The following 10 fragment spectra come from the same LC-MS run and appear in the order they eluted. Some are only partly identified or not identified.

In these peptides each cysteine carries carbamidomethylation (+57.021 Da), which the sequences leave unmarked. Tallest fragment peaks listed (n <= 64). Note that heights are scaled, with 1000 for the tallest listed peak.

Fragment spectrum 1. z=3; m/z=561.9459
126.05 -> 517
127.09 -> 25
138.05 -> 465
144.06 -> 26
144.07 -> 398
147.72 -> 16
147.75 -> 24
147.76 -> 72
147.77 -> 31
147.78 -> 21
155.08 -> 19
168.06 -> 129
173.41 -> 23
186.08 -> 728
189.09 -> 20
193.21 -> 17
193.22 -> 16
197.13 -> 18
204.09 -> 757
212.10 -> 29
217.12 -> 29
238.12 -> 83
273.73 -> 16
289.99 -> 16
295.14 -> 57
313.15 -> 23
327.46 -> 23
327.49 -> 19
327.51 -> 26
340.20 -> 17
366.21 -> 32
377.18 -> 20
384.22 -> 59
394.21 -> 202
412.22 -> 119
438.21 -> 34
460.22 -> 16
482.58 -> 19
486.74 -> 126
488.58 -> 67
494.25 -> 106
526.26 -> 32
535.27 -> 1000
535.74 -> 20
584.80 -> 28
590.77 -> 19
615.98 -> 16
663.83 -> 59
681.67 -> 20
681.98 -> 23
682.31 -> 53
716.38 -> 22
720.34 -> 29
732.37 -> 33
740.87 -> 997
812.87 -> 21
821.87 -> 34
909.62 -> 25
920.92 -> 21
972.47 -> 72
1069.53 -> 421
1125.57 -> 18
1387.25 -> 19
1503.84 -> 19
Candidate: GPGTVPPGPGHSHQR with O-linked sugar of composition HexNAc1 (+203.079 Da); the site is not settled
Confidence in the match: 90%
Annotated peaks: 127.09 (a(2)), 138.05 (ox HexNAc fragment), 144.07 (ox HexNAc fragment), 155.08 (b(2)), 168.06 (ox HexNAc-2H2O), 186.08 (ox HexNAc-H2O), 197.13 (int VP), 204.09 (ox HexNAc), 212.10 (b(3)), 295.14 (b(4)-18), 313.15 (b(4)), 384.22 (a(5)), 394.21 (b(5)-18), 412.22 (b(5)), 438.21 (y(8)^2), 486.74 (y(9)^2), 494.25 (Y0^3), 526.26 (y(10)-18^2), 535.27 (y(10)^2), 584.80 (y(11)^2), 663.83 (y(13)^2), 740.87 (Y0^2), 972.47 (y(9)), 1069.53 (y(10))

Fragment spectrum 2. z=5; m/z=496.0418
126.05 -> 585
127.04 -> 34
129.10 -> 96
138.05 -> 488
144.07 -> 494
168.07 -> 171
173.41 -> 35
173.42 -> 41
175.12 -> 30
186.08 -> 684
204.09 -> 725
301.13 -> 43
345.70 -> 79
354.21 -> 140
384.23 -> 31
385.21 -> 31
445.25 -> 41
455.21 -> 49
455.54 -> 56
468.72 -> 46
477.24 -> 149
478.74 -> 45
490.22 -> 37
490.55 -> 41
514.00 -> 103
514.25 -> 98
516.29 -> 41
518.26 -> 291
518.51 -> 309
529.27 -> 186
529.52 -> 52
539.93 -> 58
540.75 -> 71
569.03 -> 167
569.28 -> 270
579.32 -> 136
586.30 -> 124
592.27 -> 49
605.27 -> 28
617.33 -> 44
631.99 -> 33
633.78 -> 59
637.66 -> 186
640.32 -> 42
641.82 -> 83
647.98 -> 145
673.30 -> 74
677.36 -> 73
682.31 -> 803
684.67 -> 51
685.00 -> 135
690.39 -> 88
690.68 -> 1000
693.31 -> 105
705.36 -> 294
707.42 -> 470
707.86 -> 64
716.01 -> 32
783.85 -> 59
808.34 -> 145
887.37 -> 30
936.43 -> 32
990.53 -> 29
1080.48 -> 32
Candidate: KPRPLDPGEGSKDTDSSAGR, carrying O-linked sugar of composition HexNAc2 (+406.159 Da) at an undetermined site
Confidence in the match: 90%
Annotated peaks: 138.05 (ox HexNAc fragment), 144.07 (ox HexNAc fragment), 168.07 (ox HexNAc-2H2O), 175.12 (y(1)), 186.08 (ox HexNAc-H2O), 204.09 (ox HexNAc), 345.70 (b(6)-17^2), 354.21 (b(6)^2), 455.21 (y(14)^3), 455.54 (y(14)^3 isotope), 468.72 (y(9)^2), 477.24 (y(5)), 518.26 (Y0^4), 518.51 (Y0^4 isotope), 540.75 (y(11)^2), 569.03 (Y1^4), 569.28 (Y1^4 isotope), 579.32 (int PRPLD), 592.27 (y(6)), 605.27 (y(12)^2), 633.78 (y(13)^2), 647.98 (y(19)^3), 673.30 (y(14)-18^2), 682.31 (y(14)^2), 690.39 (b(6)-17), 690.68 (Y0^3), 693.31 (y(7)), 707.42 (b(6)), 808.34 (y(8)), 936.43 (y(9)), 990.53 (b(9)), 1080.48 (y(11))

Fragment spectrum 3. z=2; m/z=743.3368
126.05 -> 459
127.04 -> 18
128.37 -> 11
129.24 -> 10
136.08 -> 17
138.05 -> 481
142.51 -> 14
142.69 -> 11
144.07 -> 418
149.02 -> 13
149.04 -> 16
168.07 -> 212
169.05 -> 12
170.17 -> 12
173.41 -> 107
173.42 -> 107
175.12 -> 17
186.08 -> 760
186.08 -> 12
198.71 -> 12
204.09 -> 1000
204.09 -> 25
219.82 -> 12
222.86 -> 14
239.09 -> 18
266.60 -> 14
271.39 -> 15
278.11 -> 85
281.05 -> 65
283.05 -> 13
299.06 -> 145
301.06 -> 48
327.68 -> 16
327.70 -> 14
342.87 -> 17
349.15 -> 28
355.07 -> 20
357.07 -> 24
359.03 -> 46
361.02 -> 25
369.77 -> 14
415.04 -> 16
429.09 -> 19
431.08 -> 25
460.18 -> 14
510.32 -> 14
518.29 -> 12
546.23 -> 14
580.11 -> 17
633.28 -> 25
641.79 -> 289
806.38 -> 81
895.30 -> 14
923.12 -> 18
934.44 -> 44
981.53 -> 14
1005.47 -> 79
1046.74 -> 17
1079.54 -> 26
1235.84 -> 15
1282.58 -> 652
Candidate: YNAQCQET[+203.0794]IR
Confidence in the match: 90%
Annotated peaks: 136.08 (imm. Y), 138.05 (ox HexNAc fragment), 144.07 (ox HexNAc fragment), 168.07 (ox HexNAc-2H2O), 175.12 (y(1)), 186.08 (ox HexNAc-H2O), 204.09 (ox HexNAc), 278.11 (b(2)), 349.15 (b(3)), 460.18 (b(4)-17), 518.29 (y(4)), 641.79 (Y0^2), 806.38 (y(6)), 934.44 (y(7)), 1005.47 (y(8)), 1282.58 (Y0)

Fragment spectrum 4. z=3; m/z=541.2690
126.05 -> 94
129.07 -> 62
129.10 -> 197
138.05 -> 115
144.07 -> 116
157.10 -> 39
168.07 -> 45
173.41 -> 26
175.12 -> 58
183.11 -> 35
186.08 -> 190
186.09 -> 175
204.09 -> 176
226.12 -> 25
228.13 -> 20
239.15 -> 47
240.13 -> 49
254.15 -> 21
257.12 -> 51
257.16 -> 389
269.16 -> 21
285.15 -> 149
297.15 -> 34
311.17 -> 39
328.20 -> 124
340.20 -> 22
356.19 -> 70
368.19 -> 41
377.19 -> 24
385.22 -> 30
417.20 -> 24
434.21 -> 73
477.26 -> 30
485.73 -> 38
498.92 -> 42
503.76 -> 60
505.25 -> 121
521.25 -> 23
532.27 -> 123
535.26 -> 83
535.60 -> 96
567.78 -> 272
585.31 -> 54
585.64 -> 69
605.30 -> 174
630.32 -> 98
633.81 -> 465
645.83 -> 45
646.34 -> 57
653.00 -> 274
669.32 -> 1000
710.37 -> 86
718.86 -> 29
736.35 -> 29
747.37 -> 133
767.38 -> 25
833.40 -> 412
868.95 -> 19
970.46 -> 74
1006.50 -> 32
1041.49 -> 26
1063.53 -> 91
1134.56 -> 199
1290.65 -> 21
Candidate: no peptide assigned

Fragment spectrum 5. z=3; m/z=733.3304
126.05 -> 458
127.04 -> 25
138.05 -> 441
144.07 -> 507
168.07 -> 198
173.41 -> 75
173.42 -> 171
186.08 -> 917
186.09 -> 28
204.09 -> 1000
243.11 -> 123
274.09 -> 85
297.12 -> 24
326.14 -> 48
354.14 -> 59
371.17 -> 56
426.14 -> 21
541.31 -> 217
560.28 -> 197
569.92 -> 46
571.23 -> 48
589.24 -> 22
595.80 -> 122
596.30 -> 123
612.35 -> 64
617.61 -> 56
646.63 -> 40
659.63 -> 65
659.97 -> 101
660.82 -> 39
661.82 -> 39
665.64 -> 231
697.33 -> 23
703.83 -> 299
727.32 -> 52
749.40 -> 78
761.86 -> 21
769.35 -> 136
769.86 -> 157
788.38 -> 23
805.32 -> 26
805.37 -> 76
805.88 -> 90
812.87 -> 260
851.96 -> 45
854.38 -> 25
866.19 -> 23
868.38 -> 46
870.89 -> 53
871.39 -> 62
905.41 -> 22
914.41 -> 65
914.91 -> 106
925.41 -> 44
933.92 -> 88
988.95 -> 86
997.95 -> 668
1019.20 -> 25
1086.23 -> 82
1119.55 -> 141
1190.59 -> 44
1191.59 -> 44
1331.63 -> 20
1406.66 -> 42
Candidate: GAGGQSMSEAPTGDHAPAPTR with O-linked sugar of composition HexNAc1 (+203.079 Da) (unlocalised)
Confidence in the match: 90%
Annotated peaks: 138.05 (ox HexNAc fragment), 144.07 (ox HexNAc fragment), 168.07 (ox HexNAc-2H2O), 186.08 (ox HexNAc-H2O), 186.09 (b(3)), 204.09 (ox HexNAc), 243.11 (b(4)), 354.14 (b(5)-17), 371.17 (b(5)), 541.31 (y(5)), 560.28 (y(11)^2), 571.23 (b(7)-18), 589.24 (b(7)), 595.80 (y(12)^2), 596.30 (y(12)^2 isotope), 612.35 (y(6)), 646.63 (y(20)^3), 665.64 (Y0^3), 703.83 (y(14)^2), 749.40 (y(7)), 769.35 (y(15)^2), 769.86 (y(15)^2 isotope), 805.32 (b(9)), 812.87 (y(16)^2), 868.38 (y(17)-17^2), 905.41 (y(18)^2), 925.41 (y(19)-17^2), 933.92 (y(19)^2), 997.95 (Y0^2), 1119.55 (y(11)), 1190.59 (y(12)), 1191.59 (y(12) isotope), 1406.66 (y(14))

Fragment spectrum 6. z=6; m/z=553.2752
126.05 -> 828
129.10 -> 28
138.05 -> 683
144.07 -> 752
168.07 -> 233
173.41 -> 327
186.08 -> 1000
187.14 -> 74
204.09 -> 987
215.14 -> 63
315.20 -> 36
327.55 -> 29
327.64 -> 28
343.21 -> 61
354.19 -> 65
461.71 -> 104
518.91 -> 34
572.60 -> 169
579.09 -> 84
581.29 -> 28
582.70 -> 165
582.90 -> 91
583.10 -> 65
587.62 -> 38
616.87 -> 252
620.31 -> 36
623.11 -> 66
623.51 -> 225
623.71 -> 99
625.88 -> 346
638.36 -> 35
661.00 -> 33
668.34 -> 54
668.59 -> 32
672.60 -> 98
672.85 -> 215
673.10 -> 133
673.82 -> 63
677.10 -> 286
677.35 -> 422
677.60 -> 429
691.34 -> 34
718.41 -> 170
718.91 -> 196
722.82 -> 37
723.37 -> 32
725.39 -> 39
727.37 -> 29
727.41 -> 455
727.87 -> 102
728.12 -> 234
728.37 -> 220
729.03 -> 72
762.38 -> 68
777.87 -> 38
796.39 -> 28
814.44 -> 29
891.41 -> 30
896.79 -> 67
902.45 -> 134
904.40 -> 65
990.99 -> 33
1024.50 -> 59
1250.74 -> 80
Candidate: unassigned

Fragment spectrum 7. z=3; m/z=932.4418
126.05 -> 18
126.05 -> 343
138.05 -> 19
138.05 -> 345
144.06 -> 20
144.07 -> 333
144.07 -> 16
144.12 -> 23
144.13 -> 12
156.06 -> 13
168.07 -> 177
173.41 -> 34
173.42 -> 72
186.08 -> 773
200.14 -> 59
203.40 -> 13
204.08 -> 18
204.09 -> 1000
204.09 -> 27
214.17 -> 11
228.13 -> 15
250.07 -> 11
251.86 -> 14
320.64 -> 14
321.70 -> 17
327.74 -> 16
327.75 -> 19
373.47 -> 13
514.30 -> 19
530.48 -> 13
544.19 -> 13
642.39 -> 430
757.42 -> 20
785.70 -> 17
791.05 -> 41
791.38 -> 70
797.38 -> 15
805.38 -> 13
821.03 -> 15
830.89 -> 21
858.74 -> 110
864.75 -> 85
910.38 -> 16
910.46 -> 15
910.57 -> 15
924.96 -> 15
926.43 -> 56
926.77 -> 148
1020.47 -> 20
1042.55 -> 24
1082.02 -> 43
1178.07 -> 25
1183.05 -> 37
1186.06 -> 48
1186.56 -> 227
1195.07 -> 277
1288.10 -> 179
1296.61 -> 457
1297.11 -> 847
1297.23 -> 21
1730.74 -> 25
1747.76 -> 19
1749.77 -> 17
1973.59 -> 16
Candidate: no peptide assigned

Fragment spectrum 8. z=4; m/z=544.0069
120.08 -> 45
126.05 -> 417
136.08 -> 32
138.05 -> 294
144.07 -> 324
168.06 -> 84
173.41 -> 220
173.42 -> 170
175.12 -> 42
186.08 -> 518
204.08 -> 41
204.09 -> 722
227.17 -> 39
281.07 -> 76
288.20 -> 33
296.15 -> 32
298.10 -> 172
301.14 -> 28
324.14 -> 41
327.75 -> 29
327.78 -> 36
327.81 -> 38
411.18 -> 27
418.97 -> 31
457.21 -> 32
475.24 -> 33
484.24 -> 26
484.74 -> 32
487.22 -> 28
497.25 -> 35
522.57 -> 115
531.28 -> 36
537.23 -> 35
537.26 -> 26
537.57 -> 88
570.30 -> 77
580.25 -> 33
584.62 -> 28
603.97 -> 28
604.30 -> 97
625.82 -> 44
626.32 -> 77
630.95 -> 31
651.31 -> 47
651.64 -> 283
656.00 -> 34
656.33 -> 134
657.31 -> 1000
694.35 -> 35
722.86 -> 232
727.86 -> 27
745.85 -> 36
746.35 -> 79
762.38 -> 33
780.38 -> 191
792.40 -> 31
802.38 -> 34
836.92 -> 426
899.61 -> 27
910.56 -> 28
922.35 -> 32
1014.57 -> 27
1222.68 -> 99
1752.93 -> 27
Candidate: CHIDGHPRPT[+203.0794]YQWFR
Confidence in the match: 90%
Annotated peaks: 120.08 (imm. F), 136.08 (imm. Y), 138.05 (ox HexNAc fragment), 144.07 (ox HexNAc fragment), 168.06 (ox HexNAc-2H2O), 175.12 (y(1)), 186.08 (ox HexNAc-H2O), 204.09 (ox HexNAc), 298.10 (b(2)), 411.18 (b(3)), 418.97 (y(13)^4), 487.22 (b(8)^2), 603.97 (y(14)^3), 625.82 (y(9)^2), 657.31 (Y0^3), 694.35 (y(10)^2), 722.86 (y(11)^2), 780.38 (y(12)^2), 836.92 (y(13)^2)

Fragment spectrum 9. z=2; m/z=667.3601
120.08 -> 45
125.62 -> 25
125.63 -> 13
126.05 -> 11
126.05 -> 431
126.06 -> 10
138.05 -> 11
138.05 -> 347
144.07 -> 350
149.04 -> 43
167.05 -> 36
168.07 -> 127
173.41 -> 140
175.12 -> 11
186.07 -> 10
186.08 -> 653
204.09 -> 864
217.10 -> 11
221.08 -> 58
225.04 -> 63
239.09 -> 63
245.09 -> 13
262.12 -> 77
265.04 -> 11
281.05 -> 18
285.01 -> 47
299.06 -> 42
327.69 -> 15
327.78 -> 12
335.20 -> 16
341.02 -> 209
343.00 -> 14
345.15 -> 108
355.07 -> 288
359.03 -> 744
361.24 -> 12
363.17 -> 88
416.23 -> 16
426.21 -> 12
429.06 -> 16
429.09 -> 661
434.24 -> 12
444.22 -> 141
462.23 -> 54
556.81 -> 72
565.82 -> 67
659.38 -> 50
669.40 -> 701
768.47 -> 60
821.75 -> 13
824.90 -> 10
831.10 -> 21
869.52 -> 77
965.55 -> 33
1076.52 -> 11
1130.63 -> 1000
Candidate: FNT[+203.0794]VPGVQLR
Confidence in the match: 90%
Annotated peaks: 120.08 (imm. F), 138.05 (ox HexNAc fragment), 144.07 (ox HexNAc fragment), 168.07 (ox HexNAc-2H2O), 175.12 (y(1)), 186.08 (ox HexNAc-H2O), 204.09 (ox HexNAc), 245.09 (b(2)-17), 262.12 (b(2)), 335.20 (y(6)^2), 345.15 (b(3)-18), 363.17 (b(3)), 434.24 (a(4)), 444.22 (b(4)-18), 462.23 (b(4)), 565.82 (Y0^2), 669.40 (y(6)), 768.47 (y(7)), 869.52 (y(8)), 965.55 (y(9)-18), 1130.63 (Y0)

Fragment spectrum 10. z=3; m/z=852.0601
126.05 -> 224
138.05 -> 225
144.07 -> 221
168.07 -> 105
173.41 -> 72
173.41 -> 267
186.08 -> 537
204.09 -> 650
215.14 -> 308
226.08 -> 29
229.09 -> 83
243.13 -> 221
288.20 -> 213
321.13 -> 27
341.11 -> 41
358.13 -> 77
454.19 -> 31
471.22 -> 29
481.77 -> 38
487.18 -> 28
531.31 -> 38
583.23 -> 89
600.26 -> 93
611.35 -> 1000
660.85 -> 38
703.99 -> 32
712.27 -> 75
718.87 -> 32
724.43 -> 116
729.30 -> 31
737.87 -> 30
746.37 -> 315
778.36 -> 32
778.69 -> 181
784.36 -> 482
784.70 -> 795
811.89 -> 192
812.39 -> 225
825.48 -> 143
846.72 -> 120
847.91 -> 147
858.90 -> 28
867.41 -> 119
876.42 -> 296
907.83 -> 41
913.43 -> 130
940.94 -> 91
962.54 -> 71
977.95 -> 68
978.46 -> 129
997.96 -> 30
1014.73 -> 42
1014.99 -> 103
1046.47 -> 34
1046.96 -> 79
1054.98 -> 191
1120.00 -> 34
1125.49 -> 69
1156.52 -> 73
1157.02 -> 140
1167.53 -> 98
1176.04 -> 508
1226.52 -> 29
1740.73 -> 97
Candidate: LENNEEMGDEEVHT[+203.0794]IPPELR
Confidence in the match: 90%
Annotated peaks: 138.05 (ox HexNAc fragment), 144.07 (ox HexNAc fragment), 168.07 (ox HexNAc-2H2O), 186.08 (ox HexNAc-H2O), 204.09 (ox HexNAc), 215.14 (a(2)), 229.09 (int NN), 243.13 (b(2)), 288.20 (y(2)), 358.13 (int ENN), 454.19 (b(4)-17), 471.22 (b(4)), 481.77 (y(8)^2), 487.18 (int ENNE), 531.31 (y(9)^2), 583.23 (b(5)-17), 600.26 (b(5)), 611.35 (y(5)), 712.27 (b(6)-17), 724.43 (y(6)), 729.30 (b(6)), 746.37 (y(13)^2), 784.36 (Y0^3), 784.70 (Y0^3 isotope), 811.89 (y(14)^2), 812.39 (y(14)^2 isotope), 825.48 (y(7)), 867.41 (y(15)-18^2), 876.42 (y(15)^2), 940.94 (y(16)^2), 962.54 (y(8)), 997.96 (y(17)^2), 1046.47 (y(18)-17^2), 1054.98 (y(18)^2), 1176.04 (Y0^2), 1740.73 (b(15))

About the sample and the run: Species sampled: Homo sapiens. Method development for quantitative O-glycoproteomics using data-independent acquisition with a spectral library of core1 O-glycopeptides built from cell lines and human serum. Experimental condition: material: cells; extract: tryptic digest, VVA lectin enrichment (Tn glycopeptides). Digestion protease: trypsin. Spectra were acquired by HCD fragmentation; the instrument was Orbitrap Fusion.